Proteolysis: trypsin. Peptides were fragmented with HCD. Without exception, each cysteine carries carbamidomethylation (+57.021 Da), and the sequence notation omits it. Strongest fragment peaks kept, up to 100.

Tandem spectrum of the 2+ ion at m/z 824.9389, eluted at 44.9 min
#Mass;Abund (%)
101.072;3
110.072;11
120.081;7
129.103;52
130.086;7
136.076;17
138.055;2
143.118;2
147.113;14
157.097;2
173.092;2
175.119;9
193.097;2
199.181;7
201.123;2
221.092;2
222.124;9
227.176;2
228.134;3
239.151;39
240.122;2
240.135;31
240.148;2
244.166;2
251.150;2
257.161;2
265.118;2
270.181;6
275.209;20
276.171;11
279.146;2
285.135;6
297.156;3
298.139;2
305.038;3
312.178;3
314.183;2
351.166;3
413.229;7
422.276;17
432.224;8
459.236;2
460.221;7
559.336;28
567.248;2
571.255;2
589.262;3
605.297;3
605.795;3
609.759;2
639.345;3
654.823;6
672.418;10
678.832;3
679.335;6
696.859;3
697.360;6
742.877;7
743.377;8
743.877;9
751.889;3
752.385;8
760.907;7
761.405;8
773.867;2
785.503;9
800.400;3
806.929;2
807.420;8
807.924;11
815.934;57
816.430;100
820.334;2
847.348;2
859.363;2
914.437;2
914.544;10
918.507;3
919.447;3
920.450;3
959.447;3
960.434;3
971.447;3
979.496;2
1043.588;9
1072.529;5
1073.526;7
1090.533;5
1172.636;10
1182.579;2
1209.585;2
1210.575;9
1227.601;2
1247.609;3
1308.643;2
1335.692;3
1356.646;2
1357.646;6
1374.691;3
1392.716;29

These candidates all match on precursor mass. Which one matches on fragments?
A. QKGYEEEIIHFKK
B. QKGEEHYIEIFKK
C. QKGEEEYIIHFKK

The answer is A, QKGYEEEIIHFKK. b and y ions matched to peaks: 18 for A, 12 for B and 16 for C.

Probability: 99%
Fragment annotation:
  101.072 a1+
  110.072 imm. H
  120.081 imm. F
  129.103 y1-H2O+
  130.086 y1-NH3+
  136.076 imm. Y
  147.113 y1+
  193.097 GY-CO internal
  199.181 II-CO internal
  221.092 GY internal
  227.176 II internal
  239.151 b2-H2O+
  240.135 b2-NH3+
  251.150 IH internal
  257.161 b2+
  275.209 y2+
  276.171 FK internal
  285.135 HF internal
  297.156 b3-NH3+
  314.183 b3+
  413.229 HFK internal
  422.276 y3+
  459.236 b4-H2O+
  460.221 b4-NH3+
  559.336 y4+
  589.262 b5-NH3+
  605.297 b10-H2O++
  605.795 b10-NH3++
  672.418 y5+
  678.832 b11-H2O++
  679.335 b11-NH3++
  696.859 y11++
  742.877 b12-H2O++
  743.377 b12-NH3++
  743.877 b12-NH3++ isotope
  751.889 b12++
  752.385 y12-NH3++
  760.907 y12++
  761.405 y12++ isotope
  785.503 y6+
  815.934 parent-H2O++
  816.430 parent-NH3++
  847.348 b7-NH3+
  914.544 y7+
  959.447 b8-H2O+
  960.434 b8-NH3+
  1043.588 y8+
  1072.529 b9-H2O+
  1073.526 b9-NH3+
  1090.533 b9+
  1172.636 y9+
  1209.585 b10-H2O+
  1210.575 b10-NH3+
  1227.601 b10+
  1335.692 y10+
  1356.646 b11-H2O+
  1357.646 b11-NH3+
  1392.716 y11+